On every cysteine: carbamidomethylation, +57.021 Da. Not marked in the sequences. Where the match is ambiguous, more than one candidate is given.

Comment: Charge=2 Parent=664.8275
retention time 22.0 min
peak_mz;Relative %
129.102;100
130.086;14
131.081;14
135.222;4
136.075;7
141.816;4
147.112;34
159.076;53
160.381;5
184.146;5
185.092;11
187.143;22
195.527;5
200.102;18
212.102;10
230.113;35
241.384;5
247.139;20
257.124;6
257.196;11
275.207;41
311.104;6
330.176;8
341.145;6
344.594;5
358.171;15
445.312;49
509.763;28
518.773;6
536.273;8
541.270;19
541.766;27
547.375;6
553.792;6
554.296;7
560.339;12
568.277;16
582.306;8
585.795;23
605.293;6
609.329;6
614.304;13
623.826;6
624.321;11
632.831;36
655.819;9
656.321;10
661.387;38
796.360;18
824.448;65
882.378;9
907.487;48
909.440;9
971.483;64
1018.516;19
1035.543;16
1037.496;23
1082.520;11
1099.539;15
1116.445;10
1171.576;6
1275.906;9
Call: TGAQM(+15.99)YTDGIKK - 99%
Mass error: -2.8 ppm
Share of listed intensity explained: 76%
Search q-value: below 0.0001
Protein's organism: Flavobacterium johnsoniae
Measured neutral mass: 1327.640 Da
Peak assignments:
y_1 147.112
y_2 275.207
y_4 445.312
y_5 560.339
y_6 661.387
y_7 824.448
y_8 971.483
y_9 1099.539
y_10 2+ 585.795
y_11 2+ 614.304
b_2 159.076
b_3 230.113
b_4 358.171
y_1-H2O 129.102
y_1-NH3 130.086
y_2-H2O 257.196
y_8-CH4SO 907.487
y_9-CH4SO 1035.543
y_9-NH3 1082.520
y_9-H2O 2+ 541.270
y_9-NH3 2+ 541.766
y_10-CH4SO 2+ 553.792
y_11-CH4SO 2+ 582.306
y_11-H2O 2+ 605.293
b_3-H2O 212.102
b_4-NH3 341.145
a_2 131.081
a_4 330.176
p-CH4SO 2+ 632.831
p-H2O 2+ 655.819
internal AQ 200.102
internal GAQ 257.124
internal M(+15.99)Y 311.104
imm(Y) 136.075
y_10-CH4SO 2+ iso1 554.296
p-H2O 2+ iso1 656.321

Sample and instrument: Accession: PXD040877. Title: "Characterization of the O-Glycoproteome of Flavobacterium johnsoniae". Source organism: Flavobacterium johnsoniae UW101. Experimental condition: strain: UW101; extract: SDS-PAGE gel bands, trypsin digest. Digestion of the proteins employed trypsin. Acquisition was done on Orbitrap Fusion Lumos.